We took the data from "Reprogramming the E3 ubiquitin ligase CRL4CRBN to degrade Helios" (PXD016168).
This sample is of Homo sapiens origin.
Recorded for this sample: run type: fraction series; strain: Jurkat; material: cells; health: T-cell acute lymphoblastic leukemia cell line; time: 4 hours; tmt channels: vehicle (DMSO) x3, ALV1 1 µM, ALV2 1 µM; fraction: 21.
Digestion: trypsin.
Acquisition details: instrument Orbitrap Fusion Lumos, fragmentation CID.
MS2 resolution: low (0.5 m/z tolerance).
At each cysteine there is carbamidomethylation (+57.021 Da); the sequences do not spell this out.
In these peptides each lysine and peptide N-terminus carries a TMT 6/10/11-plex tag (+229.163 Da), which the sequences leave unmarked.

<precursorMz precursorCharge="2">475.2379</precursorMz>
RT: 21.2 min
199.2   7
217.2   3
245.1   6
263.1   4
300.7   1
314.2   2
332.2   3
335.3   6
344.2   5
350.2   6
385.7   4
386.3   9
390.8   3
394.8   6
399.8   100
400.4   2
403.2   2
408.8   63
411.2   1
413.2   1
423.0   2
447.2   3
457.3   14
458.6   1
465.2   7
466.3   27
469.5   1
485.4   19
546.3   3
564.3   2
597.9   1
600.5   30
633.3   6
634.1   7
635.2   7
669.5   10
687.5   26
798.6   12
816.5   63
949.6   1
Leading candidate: GVVDSED (0.99)
Mods: only the fixed ones
Monoisotopic mass: 948.4603 Da
Intensity explained: 51%
Cleavages seen: 5 of 6
Specificity: one end was not made by the enzyme
Peak identities:
199.2   7 none
217.2   3 none
245.1   6 y2-H2O
263.1   4 y2
300.7   1 none
314.2   2 none
332.2   3 y3-H2O
335.3   6 none
344.2   5 none
350.2   6 y3
385.7   4 none
386.3   9 b2
390.8   3 none
394.8   6 none
399.8   100 none
400.4   2 none
403.2   2 none
408.8   63 none
411.2   1 none
413.2   1 none
423.0   2 none
447.2   3 y4-H2O
457.3   14 a3
458.6   1 none
465.2   7 y4
466.3   27 precursor-H2O++
469.5   1 none
485.4   19 b3
546.3   3 y5-H2O
564.3   2 y5
597.9   1 none
600.5   30 b4
633.3   6 none
634.1   7 none
635.2   7 none
669.5   10 b5-H2O
687.5   26 b5
798.6   12 b6-H2O
816.5   63 b6
949.6   1 none